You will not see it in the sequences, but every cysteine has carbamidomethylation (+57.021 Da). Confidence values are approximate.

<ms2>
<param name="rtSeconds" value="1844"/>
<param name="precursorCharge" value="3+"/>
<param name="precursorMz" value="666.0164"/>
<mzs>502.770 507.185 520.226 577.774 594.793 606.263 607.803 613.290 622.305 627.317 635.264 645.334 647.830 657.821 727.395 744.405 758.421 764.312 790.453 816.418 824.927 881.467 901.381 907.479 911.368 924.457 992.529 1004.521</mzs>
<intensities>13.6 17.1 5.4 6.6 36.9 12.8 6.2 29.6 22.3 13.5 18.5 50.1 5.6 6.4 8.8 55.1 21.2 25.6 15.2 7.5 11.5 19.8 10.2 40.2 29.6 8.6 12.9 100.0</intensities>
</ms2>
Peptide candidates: {"SFIDKKAW(ox)PYVQNDLR": "uncertain, 40%"}
Observed mass: 1995.027 Da
Annotated peaks:
y8(2+) 502.77
y9-18(2+) 594.79
y5-18 627.32
y5 645.33
y6 744.41
y12-18(2+) 758.42
b7 790.45
y13-17(2+) 816.42
y13(2+) 824.93
y14(2+) 881.47
y7 907.48
b8 992.53
y8 1004.52

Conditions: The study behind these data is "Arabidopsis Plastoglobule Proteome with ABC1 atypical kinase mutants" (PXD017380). The sample comes from Arabidopsis thaliana. Conditions of this sample: strain: Col-0; time: 2.5 weeks growth; medium: soil, 16 hour photoperiod. Proteins were subjected to digestion with trypsin. What were the spectra measured on? Q Exactive.